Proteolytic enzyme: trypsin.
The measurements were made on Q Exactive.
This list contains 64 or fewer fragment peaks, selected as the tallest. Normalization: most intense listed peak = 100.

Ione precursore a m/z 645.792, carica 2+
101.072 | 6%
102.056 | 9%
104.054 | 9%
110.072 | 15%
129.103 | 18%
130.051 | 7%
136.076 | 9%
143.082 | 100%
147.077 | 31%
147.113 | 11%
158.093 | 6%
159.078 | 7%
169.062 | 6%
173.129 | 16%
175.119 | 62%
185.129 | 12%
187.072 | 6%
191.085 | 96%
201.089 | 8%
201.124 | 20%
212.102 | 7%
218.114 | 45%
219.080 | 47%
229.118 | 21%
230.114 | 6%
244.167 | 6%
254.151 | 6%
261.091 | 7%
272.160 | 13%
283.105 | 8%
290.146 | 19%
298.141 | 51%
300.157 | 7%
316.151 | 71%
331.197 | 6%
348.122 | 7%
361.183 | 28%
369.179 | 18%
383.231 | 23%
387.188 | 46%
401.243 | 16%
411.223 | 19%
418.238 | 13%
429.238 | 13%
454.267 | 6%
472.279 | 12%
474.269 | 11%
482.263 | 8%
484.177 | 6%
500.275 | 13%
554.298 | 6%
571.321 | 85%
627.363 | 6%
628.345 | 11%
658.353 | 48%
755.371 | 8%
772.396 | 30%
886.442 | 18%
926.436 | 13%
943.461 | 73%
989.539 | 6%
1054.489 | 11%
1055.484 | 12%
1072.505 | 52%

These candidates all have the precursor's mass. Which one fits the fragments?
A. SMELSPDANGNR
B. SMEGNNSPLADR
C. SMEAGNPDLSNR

SMEGNNSPLADR, choice B. Series b and y, matched ions: 5 for A, 12 for B and 5 for C.

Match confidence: 99%
Fragment annotation:
- imm(E), 102.06
- imm(M), 104.05
- y1-NH3, 158.09
- internal EG-CO, 159.08
- internal EG-H2O, 169.06
- y1, 175.12
- internal LA, 185.13
- internal EG, 187.07
- a2, 191.09
- b2, 219.08
- internal ME, 261.09
- y2, 290.15
- internal LAD, 300.16
- b3, 348.12
- y3, 361.18
- y4, 474.27
- y5-NH3, 554.30
- y5, 571.32
- y6, 658.35
- y7-NH3, 755.37
- y7, 772.40
- y8, 886.44
- y9-NH3, 926.44
- y9, 943.46
- y10-H2O, 1054.49
- y10-NH3, 1055.48
- y10, 1072.51